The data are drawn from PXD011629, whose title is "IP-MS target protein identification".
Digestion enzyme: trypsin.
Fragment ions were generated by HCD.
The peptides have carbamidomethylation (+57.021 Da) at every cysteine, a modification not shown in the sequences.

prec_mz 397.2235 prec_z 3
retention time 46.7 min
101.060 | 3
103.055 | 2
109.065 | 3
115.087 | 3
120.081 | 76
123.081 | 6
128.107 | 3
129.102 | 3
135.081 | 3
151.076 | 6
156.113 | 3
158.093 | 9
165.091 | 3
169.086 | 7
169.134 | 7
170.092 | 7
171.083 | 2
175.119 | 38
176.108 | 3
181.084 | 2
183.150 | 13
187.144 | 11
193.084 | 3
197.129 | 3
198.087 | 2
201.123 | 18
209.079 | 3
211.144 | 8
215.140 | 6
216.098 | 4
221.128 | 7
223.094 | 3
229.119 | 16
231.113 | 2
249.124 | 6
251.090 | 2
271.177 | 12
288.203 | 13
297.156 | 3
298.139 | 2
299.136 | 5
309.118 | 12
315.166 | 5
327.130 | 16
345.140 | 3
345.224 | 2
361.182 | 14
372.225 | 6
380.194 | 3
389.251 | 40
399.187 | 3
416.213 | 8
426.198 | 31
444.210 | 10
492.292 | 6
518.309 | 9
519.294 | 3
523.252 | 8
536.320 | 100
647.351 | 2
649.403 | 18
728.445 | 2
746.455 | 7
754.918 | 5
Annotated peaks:
- y1, 175.119
- y2, 288.203
- y3, 389.251
- y4, 536.320
- y5, 649.403
- y6, 746.455
- b2, 229.119
- b5, 444.210
- y1-NH3, 158.093
- y2-NH3, 271.177
- y3-NH3, 372.225
- y4-H2O, 518.309
- y4-NH3, 519.294
- y6-H2O, 728.445
- b5-H2O, 426.198
- b6-H2O, 523.252
- a2, 201.123
- a5, 416.213
- internal-PL-CO, 183.150
- internal-TL-CO, 187.144
- internal-TL-H2O, 197.129
- internal-GGT-H2O, 198.087
- internal-PL, 211.144
- internal-TL, 215.140
- internal-GGT, 216.098
- internal-FT-CO, 221.128
- internal-FT-H2O, 231.113
- internal-FT, 249.124
- internal-EGGT, 345.140
- imm. F, 120.081
Candidate peptides:
1. VEGGTPLFTLR [99%]
Modifications: none
Formula: C54H88N14O16
Monoisotopic mass: 1188.6503 Da
Intensity explained: 76%
Bonds covered: 7 of 10
Protein match: Dihydrolipoyllysine-residue succinyltransferase component of 2-oxoglutarate dehydrogenase complex, mitochondrial (DLST, P36957)